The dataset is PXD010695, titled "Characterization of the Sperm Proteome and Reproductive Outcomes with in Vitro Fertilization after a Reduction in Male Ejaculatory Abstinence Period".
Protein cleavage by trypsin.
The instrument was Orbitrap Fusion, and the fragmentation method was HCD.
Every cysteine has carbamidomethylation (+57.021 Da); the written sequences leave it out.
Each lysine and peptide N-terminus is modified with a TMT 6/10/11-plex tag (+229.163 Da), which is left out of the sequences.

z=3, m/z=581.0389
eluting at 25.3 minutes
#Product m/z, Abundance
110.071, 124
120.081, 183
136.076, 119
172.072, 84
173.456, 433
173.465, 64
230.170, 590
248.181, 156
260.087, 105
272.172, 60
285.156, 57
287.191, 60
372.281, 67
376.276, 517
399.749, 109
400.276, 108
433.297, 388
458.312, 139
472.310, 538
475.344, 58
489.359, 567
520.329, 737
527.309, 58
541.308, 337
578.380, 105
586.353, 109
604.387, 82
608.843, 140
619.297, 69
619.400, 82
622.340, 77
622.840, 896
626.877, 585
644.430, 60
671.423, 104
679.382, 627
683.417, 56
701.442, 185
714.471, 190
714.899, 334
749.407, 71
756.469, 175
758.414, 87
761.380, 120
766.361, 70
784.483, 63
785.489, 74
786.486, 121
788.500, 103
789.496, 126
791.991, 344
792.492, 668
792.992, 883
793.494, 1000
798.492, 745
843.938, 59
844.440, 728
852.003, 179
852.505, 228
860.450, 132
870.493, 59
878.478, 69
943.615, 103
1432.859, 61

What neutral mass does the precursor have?
1740.095 Da, found by subtracting 1.00728 from the m/z and multiplying the difference by 3.

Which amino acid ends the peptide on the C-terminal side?
The residue is lysine (K).

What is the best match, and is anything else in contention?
{"GLWKPPDIK": "confident"}

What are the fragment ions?
376.276 -> y1, 489.359 -> y2, 604.387 -> y3, 701.442 -> y4, 798.492 -> y5, 399.749 -> y5^2, 578.380 -> y6^2, 671.423 -> y7^2, 287.191 -> b1, 400.276 -> b2, 586.353 -> b3, 943.615 -> b4, 472.310 -> b4^2, 626.877 -> b7^2, 683.417 -> b8^2, 372.281 -> a2, 230.170 -> cleaved tag

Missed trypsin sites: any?
None were missed.